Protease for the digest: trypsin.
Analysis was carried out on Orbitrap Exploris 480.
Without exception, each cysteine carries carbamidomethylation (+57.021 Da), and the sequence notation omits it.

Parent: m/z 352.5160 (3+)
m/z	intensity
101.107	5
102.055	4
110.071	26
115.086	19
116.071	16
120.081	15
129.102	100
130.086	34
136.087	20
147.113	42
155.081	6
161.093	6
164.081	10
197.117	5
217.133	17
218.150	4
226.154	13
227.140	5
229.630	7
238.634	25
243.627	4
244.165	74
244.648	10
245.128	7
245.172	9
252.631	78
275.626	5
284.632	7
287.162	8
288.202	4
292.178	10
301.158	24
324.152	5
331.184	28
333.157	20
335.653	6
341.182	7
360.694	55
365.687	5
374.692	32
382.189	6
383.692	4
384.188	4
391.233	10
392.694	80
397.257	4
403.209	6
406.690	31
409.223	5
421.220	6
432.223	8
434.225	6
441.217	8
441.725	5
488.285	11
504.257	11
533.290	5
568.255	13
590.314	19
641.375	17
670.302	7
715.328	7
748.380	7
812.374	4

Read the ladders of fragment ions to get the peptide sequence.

For the precursor at m/z 352.5160 in charge state 3+, the neutral mass is 1054.526 Da.

y series read C-terminus first; origin at water plus a proton (19.018):
y1 147.113: +128.095 = K
y2 244.165: +97.052 = P
y3 391.233: +147.068 = F
y4 488.285: +97.052 = P
Mass difference, last y ion to MH+: 567.25 = an unassigned stretch

Reading the b ions from the N-terminus, with a proton (1.007) as the start:
b1 164.081: +163.074 = perhaps Y
b2 292.178: +128.097 = K
b3 421.220: +129.042 = E
b4 568.255: +147.035 = M(+15.99)
b6 812.374: +244.119 = possibly F + P, or L/I + M (order not shown)
Gap between the last b ion and the whole peptide (MH+, less water): 225.15 = possibly K + P (order not shown)

Together the steps give (163.074 Da)KEM[Oxidation]PFPK, with each open stretch written as its mass.

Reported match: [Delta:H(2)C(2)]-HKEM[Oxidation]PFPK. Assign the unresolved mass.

The gap of 163.074 is [Delta:H(2)C(2)]-H, calculated 163.075.
The whole peptide comes to 1054.527 Da, against 1054.526 measured.

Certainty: 0.90
Fragment ions: 129.102: y1-H2O, 244.165: y2, 147.113: y1, 130.086: y1-NH3, 406.690: b6++, 331.184: parent-CH4SO+++, 110.071: imm. H, 333.157: b5++, 136.087: a1, 120.081: imm. F, 226.154: y2-H2O, 568.255: b4, 488.285: y4, 504.257: b4-CH4SO, 244.648: y4++, 391.233: y3, 164.081: b1, 292.178: b2, 748.380: b6-CH4SO, 284.632: b4++, 403.209: b3-H2O, 421.220: b3, 275.626: b4-H2O++, 101.107: imm. K, 227.140: y2-NH3, 324.152: b5-H2O++, 102.055: imm. E, 812.374: b6